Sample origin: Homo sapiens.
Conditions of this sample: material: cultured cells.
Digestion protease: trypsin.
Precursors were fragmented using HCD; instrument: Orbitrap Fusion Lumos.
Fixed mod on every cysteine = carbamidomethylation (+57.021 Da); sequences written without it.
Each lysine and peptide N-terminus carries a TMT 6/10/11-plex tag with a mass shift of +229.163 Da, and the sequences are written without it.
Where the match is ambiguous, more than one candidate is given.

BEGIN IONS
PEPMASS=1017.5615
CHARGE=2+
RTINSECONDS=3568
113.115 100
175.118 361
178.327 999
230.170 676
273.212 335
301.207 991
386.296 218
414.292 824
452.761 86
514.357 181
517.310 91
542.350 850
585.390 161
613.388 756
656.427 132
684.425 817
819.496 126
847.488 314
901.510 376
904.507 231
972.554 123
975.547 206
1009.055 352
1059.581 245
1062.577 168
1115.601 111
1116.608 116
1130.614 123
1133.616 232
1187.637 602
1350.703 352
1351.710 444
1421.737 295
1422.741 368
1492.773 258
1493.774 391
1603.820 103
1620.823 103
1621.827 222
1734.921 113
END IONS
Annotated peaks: 175.118: y1, 230.170: whole tag, 273.212: a1, 301.207: b1, 386.296: a2, 414.292: b2, 514.357: a3, 517.310: y5, 542.350: b3, 585.390: a4, 613.388: b4, 656.427: a5, 684.425: b5, 819.496: a6, 847.488: b6, 901.510: y9, 904.507: b7, 972.554: y10, 975.547: b8, 1009.055: precursor-NH3++, 1059.581: y11, 1062.577: b9, 1115.601: b10-H2O, 1116.608: b10-H2O iso1, 1130.614: y12, 1133.616: b10, 1187.637: y13, 1350.703: y14, 1351.710: y14 iso1, 1421.737: y15, 1422.741: y15 iso1, 1492.773: y16, 1493.774: y16 iso1, 1603.820: y17-NH3, 1620.823: y17
Shortlist: {"ALQAAYGASAPSVTSAALR": "almost certain, 99%"}
Modifications: only the fixed ones
Monoisotopic mass: 2033.1108 Da
Error: -1.2 ppm
Bond coverage: 12 of 18
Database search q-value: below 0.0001
Organism: Homo sapiens
Measured neutral mass: 2033.108 Da
Residues the ladder does not order: P11-T14, S15-L18